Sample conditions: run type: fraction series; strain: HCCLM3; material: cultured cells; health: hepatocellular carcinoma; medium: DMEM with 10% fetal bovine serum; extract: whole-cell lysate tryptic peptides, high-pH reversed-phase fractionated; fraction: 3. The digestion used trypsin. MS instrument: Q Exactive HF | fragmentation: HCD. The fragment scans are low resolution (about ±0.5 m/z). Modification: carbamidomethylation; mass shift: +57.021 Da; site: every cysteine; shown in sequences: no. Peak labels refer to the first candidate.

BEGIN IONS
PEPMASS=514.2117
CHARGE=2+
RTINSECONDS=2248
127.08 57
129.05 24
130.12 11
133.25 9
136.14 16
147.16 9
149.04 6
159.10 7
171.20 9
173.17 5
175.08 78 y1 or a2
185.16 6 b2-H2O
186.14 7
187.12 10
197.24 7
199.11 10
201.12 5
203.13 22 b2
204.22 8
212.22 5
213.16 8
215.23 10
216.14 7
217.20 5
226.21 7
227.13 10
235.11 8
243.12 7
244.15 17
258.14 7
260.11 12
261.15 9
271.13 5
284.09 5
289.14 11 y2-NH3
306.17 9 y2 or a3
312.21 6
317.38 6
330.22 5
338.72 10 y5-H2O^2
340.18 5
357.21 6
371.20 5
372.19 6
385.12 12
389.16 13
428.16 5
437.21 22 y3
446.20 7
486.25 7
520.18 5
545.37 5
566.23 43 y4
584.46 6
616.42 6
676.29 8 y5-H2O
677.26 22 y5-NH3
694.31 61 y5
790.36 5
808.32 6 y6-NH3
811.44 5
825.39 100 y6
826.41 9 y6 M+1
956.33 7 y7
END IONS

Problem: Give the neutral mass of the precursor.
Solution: (m/z − 1.00728) × 2 = 1026.409 Da.

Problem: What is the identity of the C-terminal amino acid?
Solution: Arginine, written R.

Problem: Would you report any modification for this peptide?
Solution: No, none to report.

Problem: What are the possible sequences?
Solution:
#1 AMMQEMMR, 99%